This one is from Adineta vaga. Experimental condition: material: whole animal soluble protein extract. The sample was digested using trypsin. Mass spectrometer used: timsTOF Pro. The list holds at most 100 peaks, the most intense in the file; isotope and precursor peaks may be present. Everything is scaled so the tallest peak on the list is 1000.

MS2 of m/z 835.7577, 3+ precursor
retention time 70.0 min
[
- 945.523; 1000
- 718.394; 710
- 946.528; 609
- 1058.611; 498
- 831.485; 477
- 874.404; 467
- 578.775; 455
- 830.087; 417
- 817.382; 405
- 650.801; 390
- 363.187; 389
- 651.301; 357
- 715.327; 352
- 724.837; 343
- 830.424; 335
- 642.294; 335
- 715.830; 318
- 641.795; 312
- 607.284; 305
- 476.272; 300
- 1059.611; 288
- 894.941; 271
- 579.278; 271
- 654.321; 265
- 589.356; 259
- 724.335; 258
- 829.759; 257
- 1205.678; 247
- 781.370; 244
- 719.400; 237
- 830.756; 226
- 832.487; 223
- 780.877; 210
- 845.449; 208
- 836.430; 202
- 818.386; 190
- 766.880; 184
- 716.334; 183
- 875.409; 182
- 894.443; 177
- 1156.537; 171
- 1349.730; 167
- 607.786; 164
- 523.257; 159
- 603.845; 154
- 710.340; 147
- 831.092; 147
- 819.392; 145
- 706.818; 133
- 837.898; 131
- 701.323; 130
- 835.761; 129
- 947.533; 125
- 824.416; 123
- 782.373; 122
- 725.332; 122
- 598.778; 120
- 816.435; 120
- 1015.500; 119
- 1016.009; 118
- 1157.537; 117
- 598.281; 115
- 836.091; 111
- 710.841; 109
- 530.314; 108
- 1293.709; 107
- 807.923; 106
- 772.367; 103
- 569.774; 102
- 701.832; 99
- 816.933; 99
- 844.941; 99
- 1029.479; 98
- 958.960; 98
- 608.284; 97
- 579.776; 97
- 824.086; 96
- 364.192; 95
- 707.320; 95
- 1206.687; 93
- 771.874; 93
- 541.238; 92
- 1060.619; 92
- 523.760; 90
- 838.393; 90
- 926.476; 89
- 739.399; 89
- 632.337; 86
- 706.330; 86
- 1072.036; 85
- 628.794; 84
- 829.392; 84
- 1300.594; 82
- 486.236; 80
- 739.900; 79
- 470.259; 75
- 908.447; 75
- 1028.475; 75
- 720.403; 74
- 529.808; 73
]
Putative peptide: GTTSGHIYGPGQGSFINIELISEK 99%
Modified residues: none
Precursor error: -1.4 ppm
Backbone bonds with an ion: 16 of 23
Stretches of unproven order: G1-H6, S22-K24
Annotation:
ion	m/z
y_3	363.187
y_3 isotope	364.192
int. INIE	470.259
y_4	476.272
b_10++	486.236
y_9++	529.808
b_6	541.238
b_12-H2O++	569.774
b_12++	578.775
b_12++ isotope	579.278
b_12++ 2nd isotope	579.776
y_5	589.356
b_13-H2O++	598.281
b_13-H2O++ isotope	598.778
b_13++	607.284
b_13++ isotope	607.786
b_13++ 2nd isotope	608.284
b_14-H2O++	641.795
b_14-NH3++	642.294
b_14++	650.801
b_14++ isotope	651.301
b_7	654.321
b_15-H2O++	715.327
b_15-H2O++ isotope	715.830
b_15-H2O++ 2nd isotope	716.334
y_6	718.394
y_6 isotope	719.400
y_6 2nd isotope	720.403
b_15++	724.335
b_15++ isotope	724.837
b_15++ 2nd isotope	725.332
y_13++	739.399
y_13++ isotope	739.900
b_16-H2O++	771.874
b_16-NH3++	772.367
b_16++	780.877
y_15-NH3++	807.923
y_15++	816.435
y_15++ isotope	816.933
b_8	817.382
b_8 isotope	818.386
b_8 2nd isotope	819.392
b_17-NH3++	829.392
precursor-H2O+++	829.759
precursor-H2O+++ isotope	830.087
precursor-H2O+++ 2nd isotope	830.424
precursor-H2O+++ 3rd isotope	830.756
y_7	831.485
y_7 isotope	832.487
precursor+++	835.761
precursor+++ isotope	836.091
precursor+++ 2nd isotope	836.430
b_17++	837.898
b_17++ isotope	838.393
y_16++	844.941
b_9	874.404
b_9 isotope	875.409
b_18++	894.443
b_18++ isotope	894.941
y_17++	926.476
y_8	945.523
y_8 isotope	946.528
y_8 2nd isotope	947.533
b_19++	958.960
b_20++	1015.500
b_20++ isotope	1016.009
b_11	1028.475
y_9	1058.611
y_9 isotope	1059.611
y_9 2nd isotope	1060.619
b_21++	1072.036
b_12	1156.537
b_12 isotope	1157.537
y_10	1205.678
y_10 isotope	1206.687
b_14	1300.594
y_12	1349.730